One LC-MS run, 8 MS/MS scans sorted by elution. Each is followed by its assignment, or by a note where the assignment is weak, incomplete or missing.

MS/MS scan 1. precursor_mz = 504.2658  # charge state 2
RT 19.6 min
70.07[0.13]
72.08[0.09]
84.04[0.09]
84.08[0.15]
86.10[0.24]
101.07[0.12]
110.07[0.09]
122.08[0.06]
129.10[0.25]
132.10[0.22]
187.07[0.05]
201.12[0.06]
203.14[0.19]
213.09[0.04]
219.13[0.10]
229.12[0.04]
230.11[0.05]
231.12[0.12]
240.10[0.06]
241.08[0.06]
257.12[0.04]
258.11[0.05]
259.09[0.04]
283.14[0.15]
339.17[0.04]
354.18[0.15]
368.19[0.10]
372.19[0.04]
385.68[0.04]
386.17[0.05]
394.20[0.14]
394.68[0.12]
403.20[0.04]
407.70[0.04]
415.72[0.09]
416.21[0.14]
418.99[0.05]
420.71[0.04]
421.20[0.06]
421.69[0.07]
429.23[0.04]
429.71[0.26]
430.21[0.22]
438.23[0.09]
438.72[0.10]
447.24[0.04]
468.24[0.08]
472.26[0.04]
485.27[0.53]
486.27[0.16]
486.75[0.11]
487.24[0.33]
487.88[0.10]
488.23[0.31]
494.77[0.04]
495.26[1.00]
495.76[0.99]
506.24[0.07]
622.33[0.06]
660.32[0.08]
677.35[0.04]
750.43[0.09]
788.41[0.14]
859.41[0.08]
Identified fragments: 132.10 -> y1; 203.14 -> y2; 485.27 -> y5; 622.33 -> y6; 750.43 -> y7; 258.11 -> b2; 339.17 -> b6++; 403.20 -> b7++; 438.72 -> b8++; 468.24 -> y5-NH3; 240.10 -> b2-H2O; 241.08 -> b2-NH3; 368.19 -> b3-H2O; 506.24 -> b4-NH3; 394.20 -> b7-H2O++; 394.68 -> b7-NH3++; 859.41 -> b8-NH3; 429.71 -> b8-H2O++; 430.21 -> b8-NH3++; 101.07 -> a1; 230.11 -> a2; 495.26 -> precursor-H2O++; 495.76 -> precursor-NH3++; 257.12 -> internal GQA; 283.14 -> internal PGQ; 354.18 -> internal PGQA; 70.07 -> imm. P; 84.04 -> imm. E-H2O; 84.08 -> imm. K-NH3; 86.10 -> imm. L/I; 110.07 -> imm. H
Candidate: QEKHPGQAL
Assignment confidence: 99%
Could also be: none found
Intensity explained: 66%
From protein: Trimethylguanosine synthase (TGS1, Q96RS0)
Residues: 215-223
Precursor neutral mass: 1006.517 Da

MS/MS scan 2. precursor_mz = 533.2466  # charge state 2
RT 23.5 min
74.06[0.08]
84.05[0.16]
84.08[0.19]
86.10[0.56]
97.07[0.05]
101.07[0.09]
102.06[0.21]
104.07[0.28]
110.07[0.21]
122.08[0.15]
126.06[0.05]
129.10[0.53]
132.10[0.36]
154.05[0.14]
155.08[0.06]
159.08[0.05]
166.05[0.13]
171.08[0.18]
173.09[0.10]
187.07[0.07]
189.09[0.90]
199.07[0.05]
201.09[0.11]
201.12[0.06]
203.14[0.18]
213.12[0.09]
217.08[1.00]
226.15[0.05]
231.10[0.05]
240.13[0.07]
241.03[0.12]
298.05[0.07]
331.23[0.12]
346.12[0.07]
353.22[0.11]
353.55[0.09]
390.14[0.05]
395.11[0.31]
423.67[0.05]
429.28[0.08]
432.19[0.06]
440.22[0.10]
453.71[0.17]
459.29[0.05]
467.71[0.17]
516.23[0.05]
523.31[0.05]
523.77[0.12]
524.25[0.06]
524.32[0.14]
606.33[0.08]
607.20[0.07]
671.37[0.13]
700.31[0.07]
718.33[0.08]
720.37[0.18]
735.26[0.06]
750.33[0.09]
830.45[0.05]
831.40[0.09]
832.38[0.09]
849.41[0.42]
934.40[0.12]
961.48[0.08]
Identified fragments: 132.10 -> y1; 203.14 -> y2; 331.23 -> y3; 459.29 -> y4; 606.33 -> y5; 720.37 -> y6; 849.41 -> y7; 217.08 -> b2; 346.12 -> b3; 607.20 -> b5; 735.26 -> b6; 432.19 -> b7++; 934.40 -> b8; 831.40 -> y7-H2O; 832.38 -> y7-NH3; 199.07 -> b2-H2O; 423.67 -> b7-NH3++; 189.09 -> a2; 390.14 -> internal NM(+15.99)Q; 84.05 -> imm. E-H2O; 84.08 -> imm. K-NH3; 86.10 -> imm. L/I; 101.07 -> imm. Q; 102.06 -> imm. E
Candidate: SEENM(+15.99)QKAL
Assignment confidence: 99%
Could also be: none found
Intensity explained: 53%
From protein: Leucine-rich PPR motif-containing protein, mitochondrial (LRPPRC, P42704)
Residues: 691-699
Precursor neutral mass: 1064.479 Da

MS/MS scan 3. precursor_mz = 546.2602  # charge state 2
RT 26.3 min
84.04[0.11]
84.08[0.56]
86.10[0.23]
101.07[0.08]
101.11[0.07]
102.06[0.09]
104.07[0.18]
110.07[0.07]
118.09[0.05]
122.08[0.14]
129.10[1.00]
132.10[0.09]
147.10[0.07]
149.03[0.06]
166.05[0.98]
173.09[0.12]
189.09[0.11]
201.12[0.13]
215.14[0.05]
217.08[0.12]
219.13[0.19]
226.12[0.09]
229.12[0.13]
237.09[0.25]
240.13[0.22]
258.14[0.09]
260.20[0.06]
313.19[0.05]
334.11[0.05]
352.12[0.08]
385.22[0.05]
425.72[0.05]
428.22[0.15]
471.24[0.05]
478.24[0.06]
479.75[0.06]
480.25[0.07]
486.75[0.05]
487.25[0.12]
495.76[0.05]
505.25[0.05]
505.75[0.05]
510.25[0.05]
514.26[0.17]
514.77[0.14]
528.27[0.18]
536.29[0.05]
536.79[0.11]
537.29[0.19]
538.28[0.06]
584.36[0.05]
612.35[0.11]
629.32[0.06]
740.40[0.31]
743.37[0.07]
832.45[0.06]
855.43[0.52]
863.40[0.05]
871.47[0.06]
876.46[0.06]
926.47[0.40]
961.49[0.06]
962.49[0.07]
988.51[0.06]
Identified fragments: 166.05 -> y1; 237.09 -> y2; 352.12 -> y3; 863.40 -> y7; 229.12 -> b2; 385.22 -> b3; 612.35 -> b5; 740.40 -> b6; 855.43 -> b7; 428.22 -> b7++; 926.47 -> b8; 173.09 -> y2-CH4SO; 334.11 -> y3-H2O; 201.12 -> a2; 584.36 -> a5; 514.26 -> precursor-CH4SO++; 84.04 -> imm. E-H2O; 86.10 -> imm. L/I; 101.07 -> imm. Q; 102.06 -> imm. E
Candidate: VERNLQDAM(+15.99)
Assignment confidence: 99%
Could also be: none found
Intensity explained: 44%
From protein: T-complex protein 1 subunit gamma (CCT3, P49368)
Residues: 387-395
Precursor neutral mass: 1090.506 Da

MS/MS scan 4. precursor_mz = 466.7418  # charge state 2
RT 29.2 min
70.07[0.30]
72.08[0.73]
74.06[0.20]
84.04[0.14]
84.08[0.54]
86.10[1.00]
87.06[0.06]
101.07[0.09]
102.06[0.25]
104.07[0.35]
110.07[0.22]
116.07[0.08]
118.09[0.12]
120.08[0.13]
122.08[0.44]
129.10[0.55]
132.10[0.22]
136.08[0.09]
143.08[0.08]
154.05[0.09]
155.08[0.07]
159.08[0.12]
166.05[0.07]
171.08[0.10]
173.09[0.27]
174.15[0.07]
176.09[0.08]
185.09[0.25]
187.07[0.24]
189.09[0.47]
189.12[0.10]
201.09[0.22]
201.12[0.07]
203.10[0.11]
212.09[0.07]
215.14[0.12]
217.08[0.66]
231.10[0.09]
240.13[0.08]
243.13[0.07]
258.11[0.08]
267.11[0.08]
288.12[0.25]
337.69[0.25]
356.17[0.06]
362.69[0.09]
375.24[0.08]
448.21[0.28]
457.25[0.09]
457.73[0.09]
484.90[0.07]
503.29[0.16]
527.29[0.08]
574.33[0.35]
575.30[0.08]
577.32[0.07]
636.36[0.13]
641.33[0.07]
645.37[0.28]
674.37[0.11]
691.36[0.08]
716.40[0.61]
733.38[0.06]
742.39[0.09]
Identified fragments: 132.10 -> y1; 375.24 -> y3; 503.29 -> y4; 574.33 -> y5; 645.37 -> y6; 716.40 -> y7; 217.08 -> b2; 288.12 -> b3; 189.09 -> a2; 457.73 -> precursor-H2O++; 84.04 -> imm. E-H2O; 86.10 -> imm. L/I; 101.07 -> imm. Q; 102.06 -> imm. E
Candidate: SEAAAQSRL
Assignment confidence: 99%
Could also be: none found
Intensity explained: 37%
From protein: Bifunctional coenzyme A synthase (COASY, Q13057)
Residues: 507-515
Precursor neutral mass: 931.469 Da

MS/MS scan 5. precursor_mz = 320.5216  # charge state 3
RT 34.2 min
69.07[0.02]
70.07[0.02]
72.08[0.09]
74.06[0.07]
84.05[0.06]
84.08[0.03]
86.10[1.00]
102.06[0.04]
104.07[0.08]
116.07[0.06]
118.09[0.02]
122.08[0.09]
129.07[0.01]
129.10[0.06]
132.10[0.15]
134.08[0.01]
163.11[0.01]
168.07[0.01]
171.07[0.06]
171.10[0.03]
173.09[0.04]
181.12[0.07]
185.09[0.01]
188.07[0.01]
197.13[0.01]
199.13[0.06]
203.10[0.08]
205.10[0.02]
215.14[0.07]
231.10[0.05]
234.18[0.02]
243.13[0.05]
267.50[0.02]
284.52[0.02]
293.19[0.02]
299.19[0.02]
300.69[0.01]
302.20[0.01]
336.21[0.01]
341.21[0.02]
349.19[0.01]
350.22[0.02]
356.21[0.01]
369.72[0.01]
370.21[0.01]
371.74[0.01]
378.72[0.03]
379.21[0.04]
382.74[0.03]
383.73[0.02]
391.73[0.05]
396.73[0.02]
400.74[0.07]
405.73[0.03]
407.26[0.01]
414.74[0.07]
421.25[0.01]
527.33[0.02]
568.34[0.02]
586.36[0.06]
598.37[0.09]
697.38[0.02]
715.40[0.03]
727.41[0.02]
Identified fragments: 132.10 -> y1; 231.10 -> b2; 379.21 -> b6++; 414.74 -> b7++; 370.21 -> b6-H2O++; 405.73 -> b7-H2O++; 74.06 -> a1; 203.10 -> a2; 215.14 -> internal IE-CO; 243.13 -> internal IE; 527.33 -> internal EKRI; 84.05 -> imm. E-H2O; 84.08 -> imm. K-NH3; 86.10 -> imm. L/I; 102.06 -> imm. E
Candidate: TEKRIEAL
Assignment confidence: 80%
Could also be: none found
Precursor neutral mass: 958.543 Da

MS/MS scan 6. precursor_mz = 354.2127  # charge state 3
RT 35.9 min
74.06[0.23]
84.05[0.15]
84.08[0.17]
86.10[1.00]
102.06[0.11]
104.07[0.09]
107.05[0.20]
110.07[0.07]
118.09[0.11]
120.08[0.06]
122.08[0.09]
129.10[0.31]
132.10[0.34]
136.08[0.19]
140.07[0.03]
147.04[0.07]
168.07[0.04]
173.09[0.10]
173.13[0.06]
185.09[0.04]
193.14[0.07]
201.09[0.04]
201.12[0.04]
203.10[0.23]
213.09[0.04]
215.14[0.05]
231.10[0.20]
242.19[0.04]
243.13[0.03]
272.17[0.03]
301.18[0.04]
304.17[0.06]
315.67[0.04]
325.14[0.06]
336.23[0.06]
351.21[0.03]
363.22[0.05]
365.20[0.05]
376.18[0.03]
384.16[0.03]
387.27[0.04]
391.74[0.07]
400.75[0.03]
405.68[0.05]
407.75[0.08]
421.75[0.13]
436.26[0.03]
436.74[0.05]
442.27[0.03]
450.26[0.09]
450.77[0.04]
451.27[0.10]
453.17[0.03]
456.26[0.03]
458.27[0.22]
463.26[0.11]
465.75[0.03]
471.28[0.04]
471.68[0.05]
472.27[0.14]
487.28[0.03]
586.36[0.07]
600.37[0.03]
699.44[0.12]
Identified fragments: 132.10 -> y1; 231.10 -> b2; 600.37 -> b5; 699.44 -> y6-H2O; 471.28 -> y8-H2O++; 213.09 -> b2-H2O; 456.26 -> b8-H2O++; 74.06 -> a1; 203.10 -> a2; 84.05 -> imm. E-H2O; 84.08 -> imm. K-NH3; 86.10 -> imm. L/I; 102.06 -> imm. E
Candidate: TEIKKTEVL
Assignment confidence: 98%
Could also be: none found
Intensity explained: 43%
From protein: RuvB-like 1 (RUVBL1, Q9Y265)
Residues: 104-112
Precursor neutral mass: 1059.616 Da

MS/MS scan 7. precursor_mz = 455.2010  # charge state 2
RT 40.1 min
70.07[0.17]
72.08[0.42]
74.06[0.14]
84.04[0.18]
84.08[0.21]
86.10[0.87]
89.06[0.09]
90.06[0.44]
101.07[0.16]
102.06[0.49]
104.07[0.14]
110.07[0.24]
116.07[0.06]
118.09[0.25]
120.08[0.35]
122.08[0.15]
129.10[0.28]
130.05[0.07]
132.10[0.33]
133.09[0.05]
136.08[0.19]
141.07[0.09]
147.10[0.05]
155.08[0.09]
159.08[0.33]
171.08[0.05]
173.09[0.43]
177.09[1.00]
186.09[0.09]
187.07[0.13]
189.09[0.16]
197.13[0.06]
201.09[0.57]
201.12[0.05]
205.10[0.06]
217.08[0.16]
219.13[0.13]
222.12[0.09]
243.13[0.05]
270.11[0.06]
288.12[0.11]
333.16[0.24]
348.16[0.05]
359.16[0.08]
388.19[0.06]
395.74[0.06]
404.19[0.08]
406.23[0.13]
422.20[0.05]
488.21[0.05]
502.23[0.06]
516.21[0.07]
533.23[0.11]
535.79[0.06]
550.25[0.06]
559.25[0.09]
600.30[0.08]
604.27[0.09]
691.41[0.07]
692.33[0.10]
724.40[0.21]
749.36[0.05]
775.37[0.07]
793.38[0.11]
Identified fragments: 90.06 -> y1; 177.09 -> y2; 201.09 -> b2; 348.16 -> b3; 533.23 -> b5; 604.27 -> b6; 159.08 -> y2-H2O; 288.12 -> y3-H2O; 359.16 -> y4-H2O; 516.21 -> b5-NH3; 173.09 -> a2; 333.16 -> internal FGQ; 404.19 -> internal FGQA; 84.04 -> imm. E-H2O; 101.07 -> imm. Q; 102.06 -> imm. E; 120.08 -> imm. F
Candidate: AEFGQAESA
Assignment confidence: 99%
Could also be: none found
Intensity explained: 43%
From protein: 26S proteasome non-ATPase regulatory subunit 4 (PSMD4, P55036)
Residues: 298-306
Precursor neutral mass: 908.387 Da

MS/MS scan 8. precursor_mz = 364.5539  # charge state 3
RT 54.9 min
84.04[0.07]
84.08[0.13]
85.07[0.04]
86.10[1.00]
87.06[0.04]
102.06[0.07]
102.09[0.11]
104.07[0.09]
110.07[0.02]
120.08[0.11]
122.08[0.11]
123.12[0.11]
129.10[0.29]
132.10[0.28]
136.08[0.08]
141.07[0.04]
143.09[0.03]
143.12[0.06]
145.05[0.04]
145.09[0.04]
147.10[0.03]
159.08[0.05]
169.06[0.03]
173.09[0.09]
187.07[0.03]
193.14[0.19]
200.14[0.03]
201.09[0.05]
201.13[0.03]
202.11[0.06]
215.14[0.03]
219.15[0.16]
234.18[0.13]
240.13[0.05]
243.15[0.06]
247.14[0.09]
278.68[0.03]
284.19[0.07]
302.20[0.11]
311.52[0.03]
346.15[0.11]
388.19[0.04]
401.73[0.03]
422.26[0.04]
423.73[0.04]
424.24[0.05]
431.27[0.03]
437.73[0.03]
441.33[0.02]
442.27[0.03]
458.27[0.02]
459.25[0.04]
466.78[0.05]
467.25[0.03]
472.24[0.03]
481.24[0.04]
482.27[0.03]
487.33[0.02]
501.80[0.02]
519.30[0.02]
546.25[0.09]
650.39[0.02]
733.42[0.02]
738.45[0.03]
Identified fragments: 132.10 -> y1; 487.33 -> y4; 650.39 -> y5; 201.09 -> b2; 442.27 -> b4; 424.24 -> b7++; 501.80 -> y8-H2O++; 173.09 -> a2; 519.30 -> internal LYKN; 84.04 -> imm. E-H2O; 84.08 -> imm. K-NH3; 86.10 -> imm. L/I; 87.06 -> imm. N; 102.06 -> imm. E; 136.08 -> imm. Y
Candidate: AEKLYKNIL
Assignment confidence: 99%
Could also be: none found
Intensity explained: 40%
From protein: RNA polymerase-associated protein CTR9 homolog (CTR9, Q6PD62)
Residues: 516-524
Precursor neutral mass: 1090.640 Da

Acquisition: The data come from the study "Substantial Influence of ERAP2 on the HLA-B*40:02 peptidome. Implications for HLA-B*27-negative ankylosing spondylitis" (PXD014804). Source species: Homo sapiens. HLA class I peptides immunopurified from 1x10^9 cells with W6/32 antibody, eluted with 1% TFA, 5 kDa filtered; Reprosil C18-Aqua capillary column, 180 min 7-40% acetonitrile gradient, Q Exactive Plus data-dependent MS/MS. Sample conditions: strain: HMy2.C1R transfected with HLA-B*40:02; material: B lymphoblastoid cells; extract: HLA class I-bound peptides (W6/32 immunoaffinity, acid elution). No protease was used to prepare these peptides. The fragments were produced by HCD.